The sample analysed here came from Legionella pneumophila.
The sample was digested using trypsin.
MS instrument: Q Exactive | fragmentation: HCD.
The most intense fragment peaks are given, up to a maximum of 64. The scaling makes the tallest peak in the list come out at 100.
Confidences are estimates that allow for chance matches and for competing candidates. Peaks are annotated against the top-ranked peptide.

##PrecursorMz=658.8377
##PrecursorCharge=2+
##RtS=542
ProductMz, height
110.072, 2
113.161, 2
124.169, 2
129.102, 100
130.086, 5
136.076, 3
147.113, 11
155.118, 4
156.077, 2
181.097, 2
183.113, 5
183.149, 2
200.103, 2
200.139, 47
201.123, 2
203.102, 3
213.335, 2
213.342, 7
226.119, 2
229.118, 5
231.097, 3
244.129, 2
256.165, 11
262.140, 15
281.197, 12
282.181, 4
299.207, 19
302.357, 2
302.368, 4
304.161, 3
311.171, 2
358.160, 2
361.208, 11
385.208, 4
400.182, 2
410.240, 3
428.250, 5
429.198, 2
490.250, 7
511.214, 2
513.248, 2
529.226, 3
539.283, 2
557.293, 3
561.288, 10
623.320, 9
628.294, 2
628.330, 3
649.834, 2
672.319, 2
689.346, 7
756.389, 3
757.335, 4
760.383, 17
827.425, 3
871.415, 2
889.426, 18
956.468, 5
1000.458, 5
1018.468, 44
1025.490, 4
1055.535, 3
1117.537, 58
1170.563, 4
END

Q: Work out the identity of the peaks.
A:
  129.102 y1-H2O
  130.086 y1-NH3
  147.113 y1
  183.113 b2-NH3
  200.103 int. AQ
  200.139 b2
  201.123 int. VE-CO
  229.118 int. VE
  244.129 y2-H2O
  262.140 y2
  281.197 b3-H2O
  282.181 b3-NH3
  299.207 b3
  358.160 int. VEE
  361.208 y3
  400.182 int. EAQA
  410.240 b4-H2O
  428.250 b4
  429.198 int. VEEA
  490.250 y4
  539.283 b5-H2O
  557.293 b5
  561.288 y5
  623.320 y11²⁺
  628.330 b6
  649.834 parent-H2O²⁺
  672.319 y6-NH3
  689.346 y6
  756.389 b7
  760.383 y7
  827.425 b8
  871.415 y8-H2O
  889.426 y8
  956.468 b9
  1000.458 y9-H2O
  1018.468 y9
  1055.535 b10
  1117.537 y10
  1170.563 b11

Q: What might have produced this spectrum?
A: AKVEEAQAEVDK [very high, 99%]